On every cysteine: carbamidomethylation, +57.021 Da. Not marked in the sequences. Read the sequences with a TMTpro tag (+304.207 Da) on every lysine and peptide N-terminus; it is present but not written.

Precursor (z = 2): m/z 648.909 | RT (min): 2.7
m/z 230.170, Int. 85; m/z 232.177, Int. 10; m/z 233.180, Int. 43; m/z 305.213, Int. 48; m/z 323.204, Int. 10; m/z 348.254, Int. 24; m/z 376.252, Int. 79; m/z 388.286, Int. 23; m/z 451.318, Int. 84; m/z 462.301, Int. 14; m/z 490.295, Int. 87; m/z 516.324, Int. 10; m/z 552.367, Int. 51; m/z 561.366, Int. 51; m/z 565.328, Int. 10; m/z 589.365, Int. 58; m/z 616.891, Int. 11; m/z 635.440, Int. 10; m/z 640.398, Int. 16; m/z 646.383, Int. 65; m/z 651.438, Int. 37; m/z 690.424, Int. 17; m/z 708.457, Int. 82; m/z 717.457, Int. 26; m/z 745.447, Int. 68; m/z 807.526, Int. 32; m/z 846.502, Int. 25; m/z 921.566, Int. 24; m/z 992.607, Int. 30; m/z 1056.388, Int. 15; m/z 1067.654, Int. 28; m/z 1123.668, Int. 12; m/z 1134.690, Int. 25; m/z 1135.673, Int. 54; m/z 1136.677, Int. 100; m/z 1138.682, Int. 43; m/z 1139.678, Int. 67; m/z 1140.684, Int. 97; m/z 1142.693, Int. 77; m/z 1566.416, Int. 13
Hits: {"ANVGVTK": 0.99}
Chemical formula: C45[13C]14H103N11[15N]4O16
Calculated monoisotopic mass: 1295.8058 Da
Intensity explained: 53%
Bond coverage: 6 of 6
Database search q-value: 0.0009
Protein: Tubulin polymerization-promoting protein family member 3 (TPPP3, Q9BW30)
Position in protein: 109-115
Ions assigned:
m/z 230.170, Int. 85 = unknown; m/z 232.177, Int. 10 = unknown; m/z 233.180, Int. 43 = unknown; m/z 305.213, Int. 48 = cleaved tag; m/z 323.204, Int. 10 = unknown; m/z 348.254, Int. 24 = a1; m/z 376.252, Int. 79 = b1; m/z 388.286, Int. 23 = unknown; m/z 451.318, Int. 84 = y1; m/z 462.301, Int. 14 = a2; m/z 490.295, Int. 87 = b2; m/z 516.324, Int. 10 = unknown; m/z 552.367, Int. 51 = y2; m/z 561.366, Int. 51 = a3; m/z 565.328, Int. 10 = unknown; m/z 589.365, Int. 58 = b3; m/z 616.891, Int. 11 = unknown; m/z 635.440, Int. 10 = unknown; m/z 640.398, Int. 16 = precursor-NH3 2+; m/z 646.383, Int. 65 = b4; m/z 651.438, Int. 37 = y3; m/z 690.424, Int. 17 = unknown; m/z 708.457, Int. 82 = y4; m/z 717.457, Int. 26 = a5; m/z 745.447, Int. 68 = b5; m/z 807.526, Int. 32 = y5; m/z 846.502, Int. 25 = b6; m/z 921.566, Int. 24 = y6; m/z 992.607, Int. 30 = unknown; m/z 1056.388, Int. 15 = unknown; m/z 1067.654, Int. 28 = unknown; m/z 1123.668, Int. 12 = unknown; m/z 1134.690, Int. 25 = unknown; m/z 1135.673, Int. 54 = unknown; m/z 1136.677, Int. 100 = unknown; m/z 1138.682, Int. 43 = unknown; m/z 1139.678, Int. 67 = unknown; m/z 1140.684, Int. 97 = unknown; m/z 1142.693, Int. 77 = unknown; m/z 1566.416, Int. 13 = unknown

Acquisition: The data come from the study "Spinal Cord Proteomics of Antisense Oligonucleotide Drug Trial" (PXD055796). Biological source: Homo sapiens. Experimental condition: run type: fraction series; material: spinal cord tissue; extract: high-pH reversed-phase peptide fraction; fraction: 05. The protease here was trypsin. Measured on Orbitrap Astral (HCD).